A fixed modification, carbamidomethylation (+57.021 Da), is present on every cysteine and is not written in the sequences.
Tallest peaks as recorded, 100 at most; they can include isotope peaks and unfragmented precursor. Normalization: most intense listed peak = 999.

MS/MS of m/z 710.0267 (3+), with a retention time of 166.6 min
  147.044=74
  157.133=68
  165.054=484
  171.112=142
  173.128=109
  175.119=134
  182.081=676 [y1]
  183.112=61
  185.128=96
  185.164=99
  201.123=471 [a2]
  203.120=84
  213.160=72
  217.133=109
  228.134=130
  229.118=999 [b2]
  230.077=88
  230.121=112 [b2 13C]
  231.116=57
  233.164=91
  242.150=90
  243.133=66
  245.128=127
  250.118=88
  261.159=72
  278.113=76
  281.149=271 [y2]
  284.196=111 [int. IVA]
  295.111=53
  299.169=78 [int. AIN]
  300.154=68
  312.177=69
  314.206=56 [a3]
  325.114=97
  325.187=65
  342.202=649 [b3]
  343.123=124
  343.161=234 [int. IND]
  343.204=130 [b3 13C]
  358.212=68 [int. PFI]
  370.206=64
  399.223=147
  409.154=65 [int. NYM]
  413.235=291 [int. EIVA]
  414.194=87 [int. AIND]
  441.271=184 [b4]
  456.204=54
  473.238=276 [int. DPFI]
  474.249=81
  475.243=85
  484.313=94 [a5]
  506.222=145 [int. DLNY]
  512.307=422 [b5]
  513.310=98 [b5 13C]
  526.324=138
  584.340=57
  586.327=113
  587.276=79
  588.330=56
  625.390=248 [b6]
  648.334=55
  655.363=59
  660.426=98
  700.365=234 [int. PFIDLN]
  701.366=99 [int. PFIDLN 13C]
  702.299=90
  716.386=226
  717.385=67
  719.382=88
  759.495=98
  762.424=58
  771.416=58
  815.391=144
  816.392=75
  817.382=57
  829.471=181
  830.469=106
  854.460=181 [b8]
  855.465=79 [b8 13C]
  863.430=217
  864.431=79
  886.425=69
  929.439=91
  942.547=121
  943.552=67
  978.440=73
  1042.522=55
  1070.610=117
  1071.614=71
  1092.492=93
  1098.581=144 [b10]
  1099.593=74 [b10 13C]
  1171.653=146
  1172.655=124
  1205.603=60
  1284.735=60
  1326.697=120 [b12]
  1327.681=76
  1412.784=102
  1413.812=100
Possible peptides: {"VEIVAINDPFIDLNYMVY": "99%"}
Mods: none
Molecular formula: C100H150N20O29S
Bonds covered: 10 of 17
Cleavage: one end was not made by the enzyme
Order not shown by the fragments: V1-E2, N7-D8, P9-F10, I11-D12, L13-M16

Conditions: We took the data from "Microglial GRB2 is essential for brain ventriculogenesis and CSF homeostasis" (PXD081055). Organism(s): Mus musculus. Sample details: material: whole brain; genotype: microglia-specific Grb2 knockout (Cx3cr1-Cre Grb2 fl/fl); health: hydrocephalus. Cleavage enzyme: trypsin. These are HCD spectra acquired on Q Exactive Plus.